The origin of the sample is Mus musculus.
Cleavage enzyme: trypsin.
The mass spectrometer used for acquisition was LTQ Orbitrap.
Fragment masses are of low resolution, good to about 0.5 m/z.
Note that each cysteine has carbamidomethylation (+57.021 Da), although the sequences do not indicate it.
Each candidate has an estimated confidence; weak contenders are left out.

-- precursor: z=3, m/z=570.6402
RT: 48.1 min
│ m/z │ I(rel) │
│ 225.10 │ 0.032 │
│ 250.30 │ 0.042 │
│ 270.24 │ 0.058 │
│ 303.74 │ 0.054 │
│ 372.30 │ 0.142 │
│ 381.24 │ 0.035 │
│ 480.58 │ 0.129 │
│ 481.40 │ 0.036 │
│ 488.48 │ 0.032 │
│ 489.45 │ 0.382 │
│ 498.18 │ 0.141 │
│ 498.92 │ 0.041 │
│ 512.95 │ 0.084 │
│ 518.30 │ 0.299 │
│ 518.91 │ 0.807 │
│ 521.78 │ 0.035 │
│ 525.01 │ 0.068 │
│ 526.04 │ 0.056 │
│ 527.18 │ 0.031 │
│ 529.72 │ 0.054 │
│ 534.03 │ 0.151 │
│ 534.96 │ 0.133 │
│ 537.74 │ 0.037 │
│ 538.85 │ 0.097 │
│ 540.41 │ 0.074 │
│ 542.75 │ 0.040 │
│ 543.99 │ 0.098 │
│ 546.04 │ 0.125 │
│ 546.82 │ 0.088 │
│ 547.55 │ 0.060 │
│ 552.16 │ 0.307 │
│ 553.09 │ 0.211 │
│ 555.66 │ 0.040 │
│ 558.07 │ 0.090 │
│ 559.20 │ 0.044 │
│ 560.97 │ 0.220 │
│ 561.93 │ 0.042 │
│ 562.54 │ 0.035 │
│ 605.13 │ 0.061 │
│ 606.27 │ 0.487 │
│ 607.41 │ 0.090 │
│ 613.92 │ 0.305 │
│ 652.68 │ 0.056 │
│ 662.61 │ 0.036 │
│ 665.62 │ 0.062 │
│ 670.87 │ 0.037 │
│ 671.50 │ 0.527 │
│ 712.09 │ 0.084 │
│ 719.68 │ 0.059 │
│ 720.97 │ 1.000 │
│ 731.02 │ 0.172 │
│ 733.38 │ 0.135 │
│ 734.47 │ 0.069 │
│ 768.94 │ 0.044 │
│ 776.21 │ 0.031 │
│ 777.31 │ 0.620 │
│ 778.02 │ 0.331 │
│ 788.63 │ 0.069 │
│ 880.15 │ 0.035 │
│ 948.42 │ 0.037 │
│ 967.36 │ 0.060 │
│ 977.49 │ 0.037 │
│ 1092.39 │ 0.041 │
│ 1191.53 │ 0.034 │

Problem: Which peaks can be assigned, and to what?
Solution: 250.30 is y2, 381.24 is y3, 606.27 is y5, 303.74 is y5^2, 372.30 is y6^2, 977.49 is y8, 489.45 is y8^2, 1092.39 is y9, 613.92 is y10^2, 671.50 is y11^2, 720.97 is y12^2, 777.31 is y13^2, 518.91 is y13^3, 270.24 is b3, 733.38 is b7, 967.36 is b9, 665.62 is b12^2, 731.02 is b13^2, 712.09 is y12-18^2, 543.99 is b10-18^2, 512.95 is y13-18^3 or y13-17^3, 607.41 is y5 isotope, 734.47 is b7 isotope

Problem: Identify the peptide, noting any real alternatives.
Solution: GVIVDK(+6.02)DFSHPQMPK(+6.02) (99%)

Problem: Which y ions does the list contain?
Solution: y2, y3, y5, y6, y8, y9, y10, y11, y12 and y13.

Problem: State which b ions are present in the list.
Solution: b3, b7, b9, b12 and b13.